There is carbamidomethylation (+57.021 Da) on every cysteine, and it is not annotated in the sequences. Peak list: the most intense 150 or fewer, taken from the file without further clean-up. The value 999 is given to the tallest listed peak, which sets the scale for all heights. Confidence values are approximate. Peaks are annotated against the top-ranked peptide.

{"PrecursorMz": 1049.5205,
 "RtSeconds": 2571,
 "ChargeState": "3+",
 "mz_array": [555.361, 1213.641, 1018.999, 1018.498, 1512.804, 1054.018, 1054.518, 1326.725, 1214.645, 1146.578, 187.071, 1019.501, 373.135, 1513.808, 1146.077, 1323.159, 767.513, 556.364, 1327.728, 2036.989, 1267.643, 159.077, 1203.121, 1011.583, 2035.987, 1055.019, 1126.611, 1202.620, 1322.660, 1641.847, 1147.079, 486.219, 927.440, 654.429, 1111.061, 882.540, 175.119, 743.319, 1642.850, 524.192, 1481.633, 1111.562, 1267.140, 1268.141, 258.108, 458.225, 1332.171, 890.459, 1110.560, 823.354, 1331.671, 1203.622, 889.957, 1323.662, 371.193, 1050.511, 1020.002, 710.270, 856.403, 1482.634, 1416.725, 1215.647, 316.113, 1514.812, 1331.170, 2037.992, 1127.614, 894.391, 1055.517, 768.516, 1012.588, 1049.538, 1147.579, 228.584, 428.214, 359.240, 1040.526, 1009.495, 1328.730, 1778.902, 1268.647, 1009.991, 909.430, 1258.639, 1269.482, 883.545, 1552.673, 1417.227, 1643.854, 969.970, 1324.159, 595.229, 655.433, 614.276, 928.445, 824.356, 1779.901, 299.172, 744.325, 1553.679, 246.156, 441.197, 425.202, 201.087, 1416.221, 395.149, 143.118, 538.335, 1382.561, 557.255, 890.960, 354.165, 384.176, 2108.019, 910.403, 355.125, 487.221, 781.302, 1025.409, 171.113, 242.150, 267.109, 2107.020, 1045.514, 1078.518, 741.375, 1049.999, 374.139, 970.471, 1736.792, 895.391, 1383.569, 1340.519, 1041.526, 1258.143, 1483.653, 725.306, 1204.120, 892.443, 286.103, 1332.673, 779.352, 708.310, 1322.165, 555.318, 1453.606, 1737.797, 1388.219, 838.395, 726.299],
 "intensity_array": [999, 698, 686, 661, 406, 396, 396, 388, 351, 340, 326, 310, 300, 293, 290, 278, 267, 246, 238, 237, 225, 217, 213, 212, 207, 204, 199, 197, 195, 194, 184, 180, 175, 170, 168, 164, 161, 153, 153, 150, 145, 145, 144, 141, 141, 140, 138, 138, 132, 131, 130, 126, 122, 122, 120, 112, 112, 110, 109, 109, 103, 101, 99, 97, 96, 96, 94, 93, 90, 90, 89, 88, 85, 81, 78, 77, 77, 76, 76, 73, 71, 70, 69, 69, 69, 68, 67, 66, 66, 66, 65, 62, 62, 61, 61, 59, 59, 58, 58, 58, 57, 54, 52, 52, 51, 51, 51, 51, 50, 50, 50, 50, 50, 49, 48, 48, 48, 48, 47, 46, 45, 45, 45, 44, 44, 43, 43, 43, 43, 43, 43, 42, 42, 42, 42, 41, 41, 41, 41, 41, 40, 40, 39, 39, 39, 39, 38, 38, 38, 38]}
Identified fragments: [(143.12, "int GL-CO"), (159.08, "a2"), (171.11, "int GL"), (175.12, "y1"), (187.07, "b2"), (201.09, "int AE"), (242.15, "int LQ"), (246.16, "y2"), (258.11, "int QE"), (267.11, "int HE"), (299.17, "int GLQ"), (316.11, "b3"), (355.13, "b4-H2O"), (359.24, "y3"), (371.19, "int LQE"), (373.14, "b4"), (374.14, "b4+i"), (395.15, "int PCH"), (428.21, "int EGLQ"), (458.23, "a5"), (486.22, "b5"), (487.22, "b5+i"), (524.19, "int PCHE"), (538.34, "y5-NH3"), (555.36, "y5"), (556.36, "y5+i"), (614.28, "b6"), (654.43, "y6"), (655.43, "y6+i"), (710.27, "int PCHEW"), (725.31, "b7-H2O"), (726.30, "b7-NH3"), (743.32, "b7"), (744.33, "b7+i"), (767.51, "y7"), (768.52, "y7+i"), (823.35, "int PCHEWL"), (824.36, "int PCHEWL+i"), (838.40, "b8-H2O"), (856.40, "b8"), (882.54, "y8"), (883.55, "y8+i"), (889.96, "y15(2+)"), (890.46, "y15(2+)+i"), (890.96, "y15(2+)+2i"), (909.43, "b9-H2O"), (927.44, "b9"), (928.45, "b9+i"), (969.97, "y16(2+)"), (970.47, "y16(2+)+i"), (1009.50, "y17-H2O(2+)"), (1009.99, "y17-H2O(2+)+i"), (1011.58, "y9"), (1012.59, "y9+i"), (1018.50, "y17(2+)"), (1019.00, "y17(2+)+i"), (1019.50, "y17(2+)+2i"), (1020.00, "y17(2+)+3i"), (1040.53, "b10"), (1041.53, "b10+i"), (1054.02, "y18(2+)"), (1054.52, "y18(2+)+i"), (1055.02, "y18(2+)+2i"), (1055.52, "y18(2+)+3i"), (1110.56, "y19(2+)"), (1111.06, "y19(2+)+i"), (1111.56, "y19(2+)+2i"), (1126.61, "y10"), (1127.61, "y10+i"), (1146.08, "y20(2+)"), (1146.58, "y20(2+)+i"), (1147.08, "y20(2+)+2i"), (1147.58, "y20(2+)+3i"), (1202.62, "y21(2+)"), (1203.12, "y21(2+)+i"), (1203.62, "y21(2+)+2i"), (1204.12, "y21(2+)+3i"), (1213.64, "y11"), (1214.65, "y11+i"), (1215.65, "y11+2i"), (1258.14, "y22-H2O(2+)"), (1258.64, "y22-H2O(2+)+i"), (1267.14, "y22(2+)"), (1267.64, "y22(2+)+i"), (1268.14, "y22(2+)+2i"), (1268.65, "y22(2+)+3i"), (1322.17, "y23-H2O(2+)"), (1322.66, "y23-NH3(2+)"), (1323.16, "y23-NH3(2+)+i"), (1323.66, "y23-NH3(2+)+2i"), (1324.16, "y23-NH3(2+)+3i"), (1326.73, "y12"), (1327.73, "y12+i"), (1328.73, "y12+2i"), (1331.17, "y23(2+)"), (1331.67, "y23(2+)+i"), (1332.17, "y23(2+)+2i"), (1332.67, "y23(2+)+3i"), (1416.22, "y25(2+)"), (1416.73, "y25(2+)+i"), (1417.23, "y25(2+)+2i"), (1512.80, "y13"), (1513.81, "y13+i"), (1514.81, "y13+2i"), (1641.85, "y14"), (1642.85, "y14+i"), (1643.85, "y14+2i"), (1778.90, "y15"), (1779.90, "y15+i"), (2035.99, "y17"), (2036.99, "y17+i"), (2037.99, "y17+2i"), (2107.02, "y18"), (2108.02, "y18+i")]
First choice: DAEGLQELALAPCHEWLSDEDLVPVLAR
Confidence: 99%
Alternative assignments: none in contention
Chemical formula: C138H216N36O46S | Calculated mass: 3145.5390 Da | Precursor mass error: +0.2 ppm | Explained intensity: 90% | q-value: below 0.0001 | From protein: F-box/LRR-repeat protein 15 (FBXL15, Q9H469) | Order not fixed by the main ion series: D1-A2, P24-V25

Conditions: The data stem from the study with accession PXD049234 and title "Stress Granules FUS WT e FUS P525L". The sample was obtained from Homo sapiens. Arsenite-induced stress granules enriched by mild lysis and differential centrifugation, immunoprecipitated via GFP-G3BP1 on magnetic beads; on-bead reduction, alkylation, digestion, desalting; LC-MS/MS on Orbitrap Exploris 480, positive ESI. The sample: material: stress granule immunoprecipitate; genotype: FUS P525L; treatment: anti-GFP pull-down (GFP-G3BP1); stress: sodium arsenite 0.5 mM. The protease used was trypsin. Peptides were fragmented with HCD and the spectra were recorded on Orbitrap Exploris 480.